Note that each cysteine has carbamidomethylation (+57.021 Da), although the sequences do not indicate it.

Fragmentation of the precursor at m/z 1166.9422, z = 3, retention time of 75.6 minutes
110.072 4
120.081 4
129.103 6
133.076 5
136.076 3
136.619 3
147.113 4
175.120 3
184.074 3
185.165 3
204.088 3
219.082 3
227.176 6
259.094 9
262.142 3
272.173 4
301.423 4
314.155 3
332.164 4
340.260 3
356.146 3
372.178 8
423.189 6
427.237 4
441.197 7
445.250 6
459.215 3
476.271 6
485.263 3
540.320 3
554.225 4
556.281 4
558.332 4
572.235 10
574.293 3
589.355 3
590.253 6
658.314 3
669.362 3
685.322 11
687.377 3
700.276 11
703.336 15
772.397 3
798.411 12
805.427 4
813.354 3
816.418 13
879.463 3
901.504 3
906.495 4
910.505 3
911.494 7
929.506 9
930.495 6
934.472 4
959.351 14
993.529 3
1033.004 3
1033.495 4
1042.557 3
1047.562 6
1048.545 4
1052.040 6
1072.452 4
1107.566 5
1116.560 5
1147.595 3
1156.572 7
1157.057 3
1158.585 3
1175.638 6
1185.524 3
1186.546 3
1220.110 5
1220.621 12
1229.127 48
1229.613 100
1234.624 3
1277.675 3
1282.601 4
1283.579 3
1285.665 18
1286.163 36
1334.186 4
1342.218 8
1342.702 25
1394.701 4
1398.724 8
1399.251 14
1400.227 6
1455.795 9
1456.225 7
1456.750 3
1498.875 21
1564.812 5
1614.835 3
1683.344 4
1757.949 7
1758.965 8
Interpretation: EELSMLILLPEETQDGSDPLLKLESELTIDK, high
Chemical formula: C153H256N34O56S
Calculated monoisotopic mass: 3497.7950 Da
Intensity explained: 50%
Backbone bonds with an ion: 18 of 30
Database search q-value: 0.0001
Neutral mass: 3497.805 Da
Stretches of unproven order: P10-D15, G16-D18, P19-L21, S25-E26, T28-I29
What each peak is: y1 (147.113) | y2 (262.142) | y4 (476.271) | y5 (589.355) | y7 (805.427) | y8 (934.472) | y9 (1047.562) | y10 (1175.638) | y13 (1498.875) | y16 (1757.949) | y16++ (879.463) | y22++ (1229.127) | y23++ (1285.665) | y24++ (1342.218) | y25++ (1398.724) | b2 (259.094) | b3 (372.178) | b4 (459.215) | b5 (590.253) | b6 (703.336) | b7 (816.418) | b8 (929.506) | y1-H2O (129.103) | y19-H2O++ (1042.557) | y20-NH3++ (1107.566) | y22-H2O++ (1220.110) | y22-NH3++ (1220.621) | b4-H2O (441.197) | b5-H2O (572.235) | b6-H2O (685.322) | b7-H2O (798.411) | b8-H2O (911.494) | a8 (901.504) | int(LSM-H2O) (314.155) | int(LSM) (332.164) | int(LIL) (340.260) | int(PEE) (356.146) | int(LSML) (445.250) | int(PEETQD) (700.276) | y23++ iso1 (1286.163) | y16 iso1 (1758.965)

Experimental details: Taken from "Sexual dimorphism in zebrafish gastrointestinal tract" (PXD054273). Species: Danio rerio. The peptides come from proteins digested with trypsin. MS instrument: Q Exactive HF | fragmentation: HCD.